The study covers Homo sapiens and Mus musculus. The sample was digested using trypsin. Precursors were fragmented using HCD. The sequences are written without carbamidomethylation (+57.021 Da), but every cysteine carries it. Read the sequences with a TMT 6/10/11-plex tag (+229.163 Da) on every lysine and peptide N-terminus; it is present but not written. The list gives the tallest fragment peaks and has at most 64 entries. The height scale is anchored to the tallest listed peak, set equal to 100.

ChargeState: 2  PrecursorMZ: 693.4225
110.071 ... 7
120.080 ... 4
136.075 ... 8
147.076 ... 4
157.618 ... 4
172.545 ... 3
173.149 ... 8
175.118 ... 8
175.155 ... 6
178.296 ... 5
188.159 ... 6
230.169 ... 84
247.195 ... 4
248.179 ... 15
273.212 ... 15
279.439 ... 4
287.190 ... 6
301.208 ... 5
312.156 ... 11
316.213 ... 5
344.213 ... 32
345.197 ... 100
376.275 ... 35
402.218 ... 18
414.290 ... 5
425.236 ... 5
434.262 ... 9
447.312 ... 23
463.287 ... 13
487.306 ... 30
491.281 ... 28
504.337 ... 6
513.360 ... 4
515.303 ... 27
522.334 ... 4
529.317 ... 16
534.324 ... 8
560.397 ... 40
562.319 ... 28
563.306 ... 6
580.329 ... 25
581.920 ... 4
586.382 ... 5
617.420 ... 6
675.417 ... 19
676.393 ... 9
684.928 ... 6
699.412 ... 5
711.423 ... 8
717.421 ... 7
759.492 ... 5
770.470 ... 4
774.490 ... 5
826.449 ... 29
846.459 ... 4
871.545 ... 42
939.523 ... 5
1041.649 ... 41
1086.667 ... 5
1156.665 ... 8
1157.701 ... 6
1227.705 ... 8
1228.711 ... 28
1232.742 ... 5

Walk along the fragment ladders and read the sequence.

The precursor at m/z 693.4225 with charge 2+ has a neutral mass of 1384.830 Da.

The y-ion series, read from the C-terminus, with a start of 19.018 (water plus a proton):
y1 376.275: +357.257 = K(+229.16)
y2 447.312: +71.037 = A
y3 560.397: +113.085 = L/I
y4 675.417: +115.020 = D
y5 774.490: +99.073 = V
y6 871.545: +97.055 = P
y8 1041.649: +170.104 = possibly A + V, or G + L/I
Between the last y ion and the whole peptide (MH+): 344.19 = possibly D, after taking off the terminal +229.16

Starting from a proton (1.007), the b series reads from the N-terminus:
b1 345.197: +344.190 = possibly D, after taking off the terminal +229.16
b2 402.218: +57.021 = G
b3 515.303: +113.085 = L/I
b5 711.423: +196.120 = possibly P + V
b6 826.449: +115.026 = D
From the final b ion to the full peptide (MH+, water subtracted): 541.38 = a stretch that the mass alone does not identify

Result: [344.190]GLPVDLAK, incomplete where a mass is shown. Read L as L or I.

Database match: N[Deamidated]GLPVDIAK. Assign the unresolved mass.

The gap of 344.190 is [TMT6plex]-N[Deamidated], calculated 344.190.
Whole peptide: calculated 1384.833 Da, measured 1384.830.

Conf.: secure, 99%
Ions assigned: y1 (376.28); y2 (447.31); y3 (560.40); y4 (675.42); y5 (774.49); y6 (871.55); y8 (1041.65); b1 (345.20); b2 (402.22); b3 (515.30); b5 (711.42); b6 (826.45); a3 (487.31); internal-PVD (312.16); internal-LPVD (425.24); cleaved tag (230.17)